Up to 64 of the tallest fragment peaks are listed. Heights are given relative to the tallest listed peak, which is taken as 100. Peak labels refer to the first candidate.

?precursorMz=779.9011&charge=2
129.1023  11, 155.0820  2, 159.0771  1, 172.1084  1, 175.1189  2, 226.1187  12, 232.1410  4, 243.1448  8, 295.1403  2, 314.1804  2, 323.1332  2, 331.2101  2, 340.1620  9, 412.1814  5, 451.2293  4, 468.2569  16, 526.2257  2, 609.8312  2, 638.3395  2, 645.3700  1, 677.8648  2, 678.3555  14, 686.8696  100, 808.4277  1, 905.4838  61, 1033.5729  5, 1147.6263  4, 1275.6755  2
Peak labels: y1 +R 175.1189 | y2 +G 232.1410 | y3 +V 331.2101 | y6 +NTV 645.3700 | y7 +Y 808.4277 | y8 +P 905.4838 | y9 +K 1033.5729 | y10 +N 1147.6263 | y11++ +A 609.8312 | y12 +G 1275.6755 | y12++ 638.3395 | y13++ +P 686.8696 | b5 412.1814 | b6 +N 526.2257 | y3-NH3 314.1804 | y13-H2O++ 677.8648 | y13-NH3++ 678.3555 | b4-H2O 323.1332 | a2 159.0771 | int(PG) 155.0820 | int(PGA) 226.1187 | int(NK) 243.1448 | int(PGAN) 340.1620 | int(PGANK) 468.2569
Proposed peptides: {"ADPGANKPYNTVVGR": "99%"}
PTMs: none | Elemental formula: C67H107N21O22 | Error: -1.5 ppm | Matched intensity: 94% | Cleavages seen: 11 of 14 | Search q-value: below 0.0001 | Protein match: Glutamate synthase [NADPH] large chain (gltB, A0A0H3CDU5) | Location: 1219-1233 | Protein's organism: Caulobacter vibrioides | Neutral mass: 1557.788 Da | Residues the ladder does not order: A1-D2, N10-V12

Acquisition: The sample under study is from Caulobacter vibrioides. The sample: strain: NA1000 derivative; material: cells; extract: anti-FLAG co-immunoprecipitation after formaldehyde crosslinking. Protease: trypsin. The instrument in this experiment was Q Exactive Plus; ions were fragmented by HCD.